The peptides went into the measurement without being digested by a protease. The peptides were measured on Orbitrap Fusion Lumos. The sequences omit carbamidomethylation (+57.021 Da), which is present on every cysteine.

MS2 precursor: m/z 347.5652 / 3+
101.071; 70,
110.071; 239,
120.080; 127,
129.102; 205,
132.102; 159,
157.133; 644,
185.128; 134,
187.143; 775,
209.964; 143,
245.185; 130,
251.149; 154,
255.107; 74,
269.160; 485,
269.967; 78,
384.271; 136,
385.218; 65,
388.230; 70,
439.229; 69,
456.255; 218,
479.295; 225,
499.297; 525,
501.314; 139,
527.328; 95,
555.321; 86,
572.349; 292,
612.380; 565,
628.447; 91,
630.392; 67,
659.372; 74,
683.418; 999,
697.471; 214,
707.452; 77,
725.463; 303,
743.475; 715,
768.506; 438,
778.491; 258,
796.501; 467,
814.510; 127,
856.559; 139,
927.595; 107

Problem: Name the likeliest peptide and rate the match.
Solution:
1. LAIDRVKLL | secure

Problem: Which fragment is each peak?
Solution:
132.102: y1
157.133: a2
185.128: b2
187.143: y3^2+
245.185: y2
384.271: internal-RVK
385.218: internal-IDR
456.255: internal-AIDR
499.297: internal-DRVK
628.447: y5
725.463: y6-18
743.475: y6
768.506: a7
778.491: b7-18
796.501: b7
856.559: y7
927.595: y8

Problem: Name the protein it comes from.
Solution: DNA primase large subunit (PRIM2, P49643, Homo sapiens), residues 45 to 53.